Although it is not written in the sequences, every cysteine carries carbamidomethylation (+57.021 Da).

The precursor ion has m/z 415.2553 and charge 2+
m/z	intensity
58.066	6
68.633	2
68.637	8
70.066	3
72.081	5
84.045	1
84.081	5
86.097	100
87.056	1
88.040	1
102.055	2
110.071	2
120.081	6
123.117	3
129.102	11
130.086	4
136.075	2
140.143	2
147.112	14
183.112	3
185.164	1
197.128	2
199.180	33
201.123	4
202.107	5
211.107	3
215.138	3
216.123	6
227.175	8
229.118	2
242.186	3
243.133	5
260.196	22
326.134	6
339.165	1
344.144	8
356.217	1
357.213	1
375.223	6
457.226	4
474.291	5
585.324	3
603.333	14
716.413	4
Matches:
1) LLEVDLK (fair, 80%)
2) ILEVDLK (speculative, 20%)
These differ only by I and L, which have the same mass.
Precursor neutral mass: 828.496 Da
Fragment ions (top candidate): 86.097 (imm(L/I)); 199.180 (a2); 260.196 (y2); 147.112 (y1); 603.333 (y5); 129.102 (y1-H2O); 227.175 (b2); 344.144 (EVD internal); 375.223 (y3); 326.134 (EVD-H2O internal); 72.081 (imm(V)); 243.133 (LE internal); 84.081 (imm(K-NH3)); 474.291 (y4); 130.086 (y1-NH3); 716.413 (y6); 457.226 (LEVD internal); 201.123 (EV-CO internal); 585.324 (y5-H2O); 211.107 (EV-H2O internal); 215.138 (LE-CO internal); 242.186 (y2-H2O); 102.055 (imm(E)); 229.118 (EV internal); 84.045 (imm(E-H2O)); 88.040 (imm(D)); 357.213 (y3-H2O); 356.217 (b3)

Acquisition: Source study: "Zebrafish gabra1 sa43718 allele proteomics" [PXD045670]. Species sampled: Danio rerio. Conditions of this sample: material: whole brain homogenate. Digestion was done with trypsin. Note that the instrument was Q Exactive.